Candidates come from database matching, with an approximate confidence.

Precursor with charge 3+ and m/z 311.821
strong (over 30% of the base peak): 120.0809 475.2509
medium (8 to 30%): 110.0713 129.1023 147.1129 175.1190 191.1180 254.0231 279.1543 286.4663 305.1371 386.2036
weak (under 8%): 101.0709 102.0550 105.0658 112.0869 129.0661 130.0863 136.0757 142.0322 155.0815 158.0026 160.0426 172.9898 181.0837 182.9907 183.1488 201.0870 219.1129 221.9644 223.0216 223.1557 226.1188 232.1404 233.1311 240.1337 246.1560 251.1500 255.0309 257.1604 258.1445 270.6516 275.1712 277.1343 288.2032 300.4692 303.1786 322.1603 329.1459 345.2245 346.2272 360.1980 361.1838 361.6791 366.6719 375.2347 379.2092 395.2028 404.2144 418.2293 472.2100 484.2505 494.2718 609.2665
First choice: NPLHC[+57.0215]HR
Est. probability: 90%
Modified residues: carbamidomethylation on C5
Calculated monoisotopic mass: 932.4399 Da
Bonds covered: 4 of 6
Neutral mass: 932.441 Da
Explained peaks:
110.07,H immonium
112.09,R-NH3 immonium
175.12,y_1+
305.14,y_4++
361.68,y_5++
472.21,y_3+
609.27,y_4+

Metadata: Protease: trypsin. Instrument and fragmentation method: Orbitrap Exploris 480, HCD.